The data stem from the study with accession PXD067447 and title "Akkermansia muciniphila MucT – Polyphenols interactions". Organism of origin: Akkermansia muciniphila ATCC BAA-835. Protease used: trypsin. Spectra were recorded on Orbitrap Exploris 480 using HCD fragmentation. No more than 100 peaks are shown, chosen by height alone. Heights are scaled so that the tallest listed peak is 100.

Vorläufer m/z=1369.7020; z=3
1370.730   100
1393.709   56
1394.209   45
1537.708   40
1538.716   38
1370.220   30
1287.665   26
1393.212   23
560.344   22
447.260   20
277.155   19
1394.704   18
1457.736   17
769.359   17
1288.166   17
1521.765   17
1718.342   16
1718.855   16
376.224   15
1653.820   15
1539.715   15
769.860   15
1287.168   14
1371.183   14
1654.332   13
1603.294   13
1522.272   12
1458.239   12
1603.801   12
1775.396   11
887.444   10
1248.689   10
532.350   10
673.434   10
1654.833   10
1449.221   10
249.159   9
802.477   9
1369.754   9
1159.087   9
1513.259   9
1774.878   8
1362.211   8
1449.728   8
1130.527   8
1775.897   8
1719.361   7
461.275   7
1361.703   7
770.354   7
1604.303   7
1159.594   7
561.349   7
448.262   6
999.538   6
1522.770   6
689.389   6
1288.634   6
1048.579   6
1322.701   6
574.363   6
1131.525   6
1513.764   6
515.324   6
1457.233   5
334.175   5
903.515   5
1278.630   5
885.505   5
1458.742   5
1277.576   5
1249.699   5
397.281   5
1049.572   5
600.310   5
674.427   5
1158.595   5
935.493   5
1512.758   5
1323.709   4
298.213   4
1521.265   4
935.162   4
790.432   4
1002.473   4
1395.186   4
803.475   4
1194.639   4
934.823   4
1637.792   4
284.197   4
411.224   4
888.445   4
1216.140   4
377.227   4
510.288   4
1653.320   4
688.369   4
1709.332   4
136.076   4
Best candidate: LYVALLETYQQPDGSIRIPEALVPYFGADC(pam)IRPEQA 75%
Observed mass: 4106.084 Da
Ion assignments: y25 2+ 13C = 1393.71, y25 2+ 13C2 = 1394.21, y13 = 1537.71, y13 13C = 1538.72, y23 2+ 13C = 1287.67, y25 2+ = 1393.21, b5 = 560.34, b4 = 447.26, b2 = 277.16, y25 2+ 13C3 = 1394.70, y26 2+ 13C = 1457.74, y13 2+ = 769.36, y23 2+ 13C2 = 1288.17, b3 = 376.22, y13 13C2 = 1539.72, y13 2+ 13C = 769.86, y23 2+ = 1287.17, y26 2+ 13C2 = 1458.24, y7 = 887.44, a5 = 532.35, b6 = 673.43, a2 = 249.16, b7 = 802.48, y20 2+ 13C = 1159.09, y27-NH3 2+ 13C = 1513.26, b16-NH3 = 1774.88, y10 = 1130.53, y20 2+ 13C2 = 1159.59, b5 13C = 561.35, b4 13C = 448.26, b9-H2O = 1048.58, b11 = 1322.70, y10 13C = 1131.53, y27-NH3 2+ 13C2 = 1513.76, y26 2+ = 1457.23, internal YVA = 334.18, b8 = 903.52, b8-H2O = 885.51, y26 2+ 13C3 = 1458.74, internal VALL = 397.28, y5 = 600.31, y20 2+ = 1158.60, y27-NH3 2+ = 1512.76, b11 13C = 1323.71, internal ALL = 298.21, y27 2+ = 1521.27, y8 = 1002.47, b7 13C = 803.48, b10 = 1194.64, internal VAL = 284.20, internal IPEA = 411.22, y7 13C = 888.45, b3 13C = 377.23, y29 2+ = 1653.32, y30-NH3 2+ = 1709.33, imm Y = 136.08